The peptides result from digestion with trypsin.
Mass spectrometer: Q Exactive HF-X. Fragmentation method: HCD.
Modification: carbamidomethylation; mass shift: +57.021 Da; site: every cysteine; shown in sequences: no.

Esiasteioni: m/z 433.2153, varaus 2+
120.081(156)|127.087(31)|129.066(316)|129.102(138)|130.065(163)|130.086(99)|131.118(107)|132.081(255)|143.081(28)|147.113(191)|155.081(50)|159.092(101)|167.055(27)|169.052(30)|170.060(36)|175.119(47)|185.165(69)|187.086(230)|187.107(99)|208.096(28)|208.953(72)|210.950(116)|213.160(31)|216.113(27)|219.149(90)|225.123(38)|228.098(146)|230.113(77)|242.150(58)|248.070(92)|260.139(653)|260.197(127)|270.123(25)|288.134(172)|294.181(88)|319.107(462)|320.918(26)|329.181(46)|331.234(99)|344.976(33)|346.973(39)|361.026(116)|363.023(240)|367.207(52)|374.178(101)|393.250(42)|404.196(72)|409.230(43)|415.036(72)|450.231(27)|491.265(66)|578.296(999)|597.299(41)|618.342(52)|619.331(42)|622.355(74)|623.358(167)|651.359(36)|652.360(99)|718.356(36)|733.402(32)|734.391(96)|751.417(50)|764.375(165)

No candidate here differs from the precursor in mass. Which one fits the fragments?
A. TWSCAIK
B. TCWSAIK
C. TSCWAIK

TWSCAIK, candidate A. Matched b and y fragment ions: 7 for A, 4 for B and 4 for C.

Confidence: almost certain
Ions assigned: 129.102 [y1-H2O] | 130.086 [y1-NH3] | 147.113 [y1] | 159.092 [imm W] | 260.139 [a2] | 260.197 [y2] | 270.123 [b2-H2O] | 288.134 [b2] | 319.107 [internal SCA] | 331.234 [y3] | 374.178 [y6-NH3^2] | 491.265 [y4] | 578.296 [y5] | 764.375 [y6]